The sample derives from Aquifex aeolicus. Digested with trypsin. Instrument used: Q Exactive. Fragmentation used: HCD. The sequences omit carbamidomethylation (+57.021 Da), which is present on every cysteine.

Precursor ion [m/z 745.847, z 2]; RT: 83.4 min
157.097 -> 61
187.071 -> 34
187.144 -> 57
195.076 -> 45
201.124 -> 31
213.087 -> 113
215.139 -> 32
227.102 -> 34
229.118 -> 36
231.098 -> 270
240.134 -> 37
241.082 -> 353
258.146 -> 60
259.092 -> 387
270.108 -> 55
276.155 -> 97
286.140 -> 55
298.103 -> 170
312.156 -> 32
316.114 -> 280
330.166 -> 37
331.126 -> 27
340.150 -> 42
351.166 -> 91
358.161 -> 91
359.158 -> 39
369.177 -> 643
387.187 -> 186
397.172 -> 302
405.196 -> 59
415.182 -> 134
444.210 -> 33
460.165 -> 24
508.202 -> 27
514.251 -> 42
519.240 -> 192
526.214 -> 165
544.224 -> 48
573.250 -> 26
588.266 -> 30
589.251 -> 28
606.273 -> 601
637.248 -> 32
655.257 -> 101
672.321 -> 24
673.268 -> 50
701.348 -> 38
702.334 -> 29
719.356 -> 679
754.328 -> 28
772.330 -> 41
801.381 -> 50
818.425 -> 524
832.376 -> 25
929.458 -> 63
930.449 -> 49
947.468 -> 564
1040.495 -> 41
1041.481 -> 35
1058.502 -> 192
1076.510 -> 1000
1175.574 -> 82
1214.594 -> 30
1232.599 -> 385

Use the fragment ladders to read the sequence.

Precursor: m/z 745.847; charge: 2+; neutral mass: 1489.679 Da.

Series: y; read from: C-terminus; start: water plus a proton (19.018):
y2 276.155: +257.137 = a gap that could be E + K, or R + T
y3 405.196: +129.041 = E
y4 519.240: +114.044 = N
y5 606.273: +87.033 = S
y6 719.356: +113.083 = L/I
y7 818.425: +99.069 = V
y8 947.468: +129.043 = E
y9 1076.510: +129.042 = E
y10 1175.574: +99.064 = V
y11 1232.599: +57.025 = G
How far from the last y ion to MH+? 258.09 = a gap consistent with E + E

Stepping through the b ions from the N-terminus, beginning from a proton (1.007):
b2 259.092: +258.085 = a gap consistent with E + E
b3 316.114: +57.022 = G
b4 415.182: +99.068 = V
b5 544.224: +129.042 = E
b6 673.268: +129.044 = E
b7 772.330: +99.062 = V

Putting the steps together: (258.085 Da)GVEEVLSNE(257.137 Da). This is not a full sequence. Mass does not tell L from I, so L stands for either.

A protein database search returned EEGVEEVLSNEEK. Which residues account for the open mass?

Gap 258.085 -> EE (258.085)
Gap 257.137 -> EK (257.138)
Its calculated mass is 1489.678 Da, and the precursor gives 1489.679.

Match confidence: 0.99
Interpreted peaks: [(157.097, "internal GV"), (187.071, "internal EG"), (201.124, "internal LS"), (229.118, "internal VE"), (231.098, "a2"), (241.082, "b2-18"), (258.146, "y2-18"), (259.092, "b2"), (276.155, "y2"), (286.140, "internal EGV"), (298.103, "b3-18"), (316.114, "b3"), (331.126, "internal SNE"), (340.150, "internal VEE-18"), (358.161, "internal VEE"), (387.187, "y3-18"), (397.172, "b4-18"), (405.196, "y3"), (415.182, "b4"), (444.210, "internal LSNE"), (460.165, "internal SNEE"), (519.240, "y4"), (526.214, "b5-18"), (544.224, "b5"), (588.266, "y5-18"), (589.251, "y5-17"), (606.273, "y5"), (655.257, "b6-18"), (672.321, "y12-18^2"), (673.268, "b6"), (701.348, "y6-18"), (702.334, "y6-17"), (719.356, "y6"), (754.328, "b7-18"), (772.330, "b7"), (818.425, "y7"), (929.458, "y8-18"), (930.449, "y8-17"), (947.468, "y8"), (1058.502, "y9-18"), (1076.510, "y9"), (1175.574, "y10"), (1214.594, "y11-18"), (1232.599, "y11")]